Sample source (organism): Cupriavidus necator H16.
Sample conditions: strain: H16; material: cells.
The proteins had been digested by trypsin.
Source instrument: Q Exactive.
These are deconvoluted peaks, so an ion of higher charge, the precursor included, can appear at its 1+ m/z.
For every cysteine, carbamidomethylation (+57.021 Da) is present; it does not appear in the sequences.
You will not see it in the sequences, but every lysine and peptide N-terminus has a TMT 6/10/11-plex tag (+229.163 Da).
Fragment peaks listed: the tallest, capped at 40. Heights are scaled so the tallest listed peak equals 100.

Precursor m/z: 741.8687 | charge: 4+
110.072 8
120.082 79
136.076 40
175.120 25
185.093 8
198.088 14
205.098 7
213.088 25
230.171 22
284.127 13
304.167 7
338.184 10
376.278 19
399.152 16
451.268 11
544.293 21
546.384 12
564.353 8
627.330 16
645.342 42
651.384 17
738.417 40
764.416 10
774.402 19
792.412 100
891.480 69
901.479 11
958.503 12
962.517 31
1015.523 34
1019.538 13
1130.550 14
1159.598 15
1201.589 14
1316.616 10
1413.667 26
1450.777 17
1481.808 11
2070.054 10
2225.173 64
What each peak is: 792.412 = b6, 120.082 = imm(F), 891.480 = b7, 645.342 = b5, 136.076 = imm(Y), 738.417 = y6, 1015.523 = y9, 962.517 = b8, 1413.667 = y13, 175.120 = y1, 213.088 = PD internal, 230.171 = intact tag, 544.293 = b4, 774.402 = b6-H2O, 651.384 = y5, 399.152 = PDAD internal, 627.330 = b5-H2O, 1159.598 = b11-H2O, 1130.550 = y10, 1201.589 = y11, 284.127 = APD internal, 1019.538 = b9, 958.503 = y8, 451.268 = y3, 901.479 = y7, 338.184 = y2, 764.416 = a6, 1316.616 = y12, 564.353 = y4, 185.093 = PD-CO internal, 205.098 = FG internal, 304.167 = VFG internal
Top candidate: AGADTFVAGSAVFGAPDADGGYSSILYR
How sure: secure, 99%
Mods: only the fixed ones
Chemical formula: C130[13C]4H199N32[15N]O43
Source protein: Ribulose-phosphate 3-epimerase 1 (rpe1, P40117)
Organism: Cupriavidus necator